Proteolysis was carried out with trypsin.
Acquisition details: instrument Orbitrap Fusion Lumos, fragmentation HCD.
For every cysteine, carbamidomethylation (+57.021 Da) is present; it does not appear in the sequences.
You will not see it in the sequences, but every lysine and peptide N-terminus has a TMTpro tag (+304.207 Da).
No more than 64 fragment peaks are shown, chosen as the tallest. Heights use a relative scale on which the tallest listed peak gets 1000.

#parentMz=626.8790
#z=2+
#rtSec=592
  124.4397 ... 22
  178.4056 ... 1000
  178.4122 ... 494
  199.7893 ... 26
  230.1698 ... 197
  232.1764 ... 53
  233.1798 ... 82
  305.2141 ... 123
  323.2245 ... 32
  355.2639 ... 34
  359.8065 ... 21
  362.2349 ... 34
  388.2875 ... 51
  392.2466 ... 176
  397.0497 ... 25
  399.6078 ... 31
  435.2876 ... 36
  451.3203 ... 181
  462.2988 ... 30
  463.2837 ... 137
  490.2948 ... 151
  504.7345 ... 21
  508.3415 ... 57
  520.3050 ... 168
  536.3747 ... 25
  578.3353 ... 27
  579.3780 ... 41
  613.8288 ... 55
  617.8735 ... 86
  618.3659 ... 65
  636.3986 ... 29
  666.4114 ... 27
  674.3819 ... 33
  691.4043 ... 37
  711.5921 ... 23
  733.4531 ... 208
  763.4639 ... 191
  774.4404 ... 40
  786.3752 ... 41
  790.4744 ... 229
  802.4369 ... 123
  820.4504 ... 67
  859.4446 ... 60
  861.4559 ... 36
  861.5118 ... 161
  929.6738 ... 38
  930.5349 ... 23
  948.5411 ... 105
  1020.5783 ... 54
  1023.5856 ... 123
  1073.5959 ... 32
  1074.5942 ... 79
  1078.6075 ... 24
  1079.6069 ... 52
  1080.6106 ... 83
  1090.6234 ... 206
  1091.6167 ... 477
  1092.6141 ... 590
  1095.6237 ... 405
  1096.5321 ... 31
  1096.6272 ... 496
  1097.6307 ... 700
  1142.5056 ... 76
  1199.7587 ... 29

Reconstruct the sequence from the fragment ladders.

The precursor's neutral mass is 1251.743 Da, given m/z 626.8790 and charge 2+.

y series, reading in from the C-terminus, initial value water plus a proton (19.018):
y1 451.3203: +432.3025 = K(+304.21)
y2 579.3780: +128.0577 = Q
y3 636.3986: +57.0206 = G
y4 733.4531: +97.0545 = P
y5 790.4744: +57.0213 = G
y6 861.5118: +71.0374 = A
Spacing between the final y ion and MH+: 391.24 = S with the terminal +304.21

Take a proton (1.007) as the start and read the b series from the N-terminus:
b1 392.2466: +391.2393 = S with the terminal +304.21
b2 463.2837: +71.0371 = A
b3 520.3050: +57.0213 = G
b5 674.3819: +154.0769 = a gap that may be G + P (this step gives no order)
b6 802.4369: +128.0550 = Q
Subtract the last b ion from the whole peptide (MH+, less water): 432.30 = K(+304.21)

The assignment is SAGPGQK, and calculation gives its mass as 1251.743 Da.

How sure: 99%
Peak assignments: 451.3203 -> y1, 579.3780 -> y2, 636.3986 -> y3, 733.4531 -> y4, 790.4744 -> y5, 861.5118 -> y6, 392.2466 -> b1, 463.2837 -> b2, 520.3050 -> b3, 674.3819 -> b5, 802.4369 -> b6, 435.2876 -> a2, 774.4404 -> a6, 617.8735 -> p-H2O++, 618.3659 -> p-NH3++, 305.2141 -> cleaved tag